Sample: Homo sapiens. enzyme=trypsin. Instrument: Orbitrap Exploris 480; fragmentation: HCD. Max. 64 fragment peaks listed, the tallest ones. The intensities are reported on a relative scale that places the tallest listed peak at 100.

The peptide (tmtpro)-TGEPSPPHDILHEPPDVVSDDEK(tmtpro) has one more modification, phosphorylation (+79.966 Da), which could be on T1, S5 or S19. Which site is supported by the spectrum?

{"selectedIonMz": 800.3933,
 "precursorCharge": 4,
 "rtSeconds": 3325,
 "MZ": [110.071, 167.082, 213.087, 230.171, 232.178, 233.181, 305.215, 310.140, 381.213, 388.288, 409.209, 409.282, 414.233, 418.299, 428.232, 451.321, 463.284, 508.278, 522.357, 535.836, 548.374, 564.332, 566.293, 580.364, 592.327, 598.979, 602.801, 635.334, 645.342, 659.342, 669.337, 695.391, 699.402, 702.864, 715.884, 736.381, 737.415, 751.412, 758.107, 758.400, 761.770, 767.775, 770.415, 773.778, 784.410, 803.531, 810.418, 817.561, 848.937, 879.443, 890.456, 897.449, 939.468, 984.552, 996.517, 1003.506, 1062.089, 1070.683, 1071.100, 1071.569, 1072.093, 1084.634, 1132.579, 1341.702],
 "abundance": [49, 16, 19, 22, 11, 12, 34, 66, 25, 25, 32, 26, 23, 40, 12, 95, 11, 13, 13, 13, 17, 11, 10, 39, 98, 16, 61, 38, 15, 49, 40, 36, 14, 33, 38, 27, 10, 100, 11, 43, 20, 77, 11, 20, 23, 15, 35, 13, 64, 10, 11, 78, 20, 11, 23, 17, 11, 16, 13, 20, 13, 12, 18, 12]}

Modification site S5, peptide (tmtpro)-TGEPS(ph)PPHDILHEPPDVVSDDEK(tmtpro). Looking at b(2) at 463.284 and b(3) at 592.327, the match is with S5, not with T1. When tested against y(10)(2+) at 702.864 and y(6) at 996.517, the placement at S5 holds and the placement at S19 does not.

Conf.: near certain
Fragment assignments:
ion	m/z
imm H	110.07
int. PD	213.09
tag ion	305.22
int. PPD	310.14
int. PPDV	409.21
y(1)	451.32
b(2)	463.28
int. PPDVV	508.28
a(3)	564.33
y(2)	580.36
b(3)	592.33
b(9)-H3PO4(2+)	602.80
b(10)-H3PO4(2+)	659.34
y(3)	695.39
y(10)(2+)	702.86
b(11)-H3PO4(2+)	715.88
b(5)-H3PO4	758.40
b(12)-H3PO4(2+)	784.41
y(4)	810.42
b(13)-H3PO4(2+)	848.94
y(5)-H2O	879.44
y(5)	897.45
y(6)	996.52
b(16)-H3PO4(2+)	1003.51